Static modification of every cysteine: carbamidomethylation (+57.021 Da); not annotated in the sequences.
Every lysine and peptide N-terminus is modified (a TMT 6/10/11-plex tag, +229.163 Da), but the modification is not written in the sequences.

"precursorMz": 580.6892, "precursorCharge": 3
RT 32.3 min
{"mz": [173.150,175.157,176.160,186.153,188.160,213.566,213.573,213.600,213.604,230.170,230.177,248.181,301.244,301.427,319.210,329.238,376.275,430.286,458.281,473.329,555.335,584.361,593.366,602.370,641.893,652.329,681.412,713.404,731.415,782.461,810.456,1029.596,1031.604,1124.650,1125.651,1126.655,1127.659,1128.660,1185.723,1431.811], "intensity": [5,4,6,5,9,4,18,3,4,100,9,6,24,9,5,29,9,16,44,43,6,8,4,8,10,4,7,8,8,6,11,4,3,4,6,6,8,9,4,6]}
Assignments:
376.275,y1
473.329,y2
602.370,y3
731.415,y4
1185.723,y6
593.366,y6²⁺
641.893,y7²⁺
329.238,b1
458.281,b2
555.335,b3
584.361,y3-H2O
713.404,y4-H2O
301.244,a1
430.286,a2
681.412,internal EPPK
810.456,internal PPKEE
230.170,whole tag
Putative peptide: VEPPKEEPK
Confidence: 0.99
Alternative assignments: none
PTMs: only the fixed ones
Monoisotopic mass: 1739.0438 Da
Precursor mass error: +1.1 ppm
Backbone bonds with an ion: 7 of 8
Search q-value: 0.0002
Taxon: Mus musculus
Precursor neutral mass: 1739.046 Da

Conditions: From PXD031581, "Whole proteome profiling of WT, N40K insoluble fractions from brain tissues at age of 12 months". The material is from Mus musculus. Conditions of this sample: run type: fraction series; material: hippocampus; time: 12 months of age; extract: RIPA-insoluble fraction (8 M urea, 2% SDS); tmt mix: wild type and N40K transgenic; fraction: 36. Protein cleavage by trypsin. Run on Q Exactive HF, fragmented with HCD.